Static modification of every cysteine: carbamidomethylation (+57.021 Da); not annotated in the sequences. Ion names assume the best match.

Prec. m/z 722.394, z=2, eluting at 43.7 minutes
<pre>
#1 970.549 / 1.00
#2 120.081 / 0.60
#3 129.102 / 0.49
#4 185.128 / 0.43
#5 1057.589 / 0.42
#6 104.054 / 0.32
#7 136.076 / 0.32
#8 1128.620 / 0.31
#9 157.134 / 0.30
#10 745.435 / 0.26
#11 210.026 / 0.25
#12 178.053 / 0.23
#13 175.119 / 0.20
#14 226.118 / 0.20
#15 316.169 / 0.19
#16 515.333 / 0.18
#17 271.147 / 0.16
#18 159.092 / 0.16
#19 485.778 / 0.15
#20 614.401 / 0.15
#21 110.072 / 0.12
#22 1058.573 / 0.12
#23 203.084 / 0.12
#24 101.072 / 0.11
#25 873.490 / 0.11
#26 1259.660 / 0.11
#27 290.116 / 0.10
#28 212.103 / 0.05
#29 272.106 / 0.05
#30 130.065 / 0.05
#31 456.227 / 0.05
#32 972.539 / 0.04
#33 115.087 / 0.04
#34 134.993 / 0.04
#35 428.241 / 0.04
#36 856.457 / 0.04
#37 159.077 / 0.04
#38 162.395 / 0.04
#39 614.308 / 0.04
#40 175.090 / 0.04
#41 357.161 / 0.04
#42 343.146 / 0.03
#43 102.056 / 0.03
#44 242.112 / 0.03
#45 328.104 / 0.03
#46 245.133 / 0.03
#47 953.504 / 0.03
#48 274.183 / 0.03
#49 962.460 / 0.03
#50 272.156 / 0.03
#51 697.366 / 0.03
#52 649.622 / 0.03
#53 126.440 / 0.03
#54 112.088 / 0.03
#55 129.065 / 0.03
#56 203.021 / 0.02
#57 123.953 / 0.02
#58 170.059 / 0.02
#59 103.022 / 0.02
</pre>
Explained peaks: y9 970.55 | b2 185.13 | y10 1057.59 | imm M 104.05 | y11 1128.62 | a2 157.13 | y7 745.44 | y1 175.12 | internal-PQ 226.12 | b3 316.17 | y5 515.33 | y9^2+ 485.78 | y6 614.40 | internal-MA 203.08 | imm Q 101.07 | y8 873.49 | y12 1259.66 | internal-MAS 290.12 | internal-MAS-H2O 272.11 | b5-H2O 456.23 | internal-AS 159.08 | internal-MA-CO 175.09 | internal-PQM 357.16 | internal-LM 245.13 | y2 274.18 | imm R-NH3 112.09
Candidates, best first:
  ALMASPQMVAAVVR	confident
Mods: none
Calculated monoisotopic mass: 1442.7738 Da
Share of listed intensity explained: 60%
Cleavages seen: 10 of 13
Protein's organism: Salmo salar
Neutral mass: 1442.773 Da
Residues whose order the peaks leave open: A1-L2, A10-V12

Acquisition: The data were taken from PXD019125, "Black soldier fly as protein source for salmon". The specimen is from Salmo salar. Sample details: material: skin mucus; time: 7 weeks of feeding. The proteins had been digested by trypsin. Instrument: Q Exactive (fragmentation by HCD).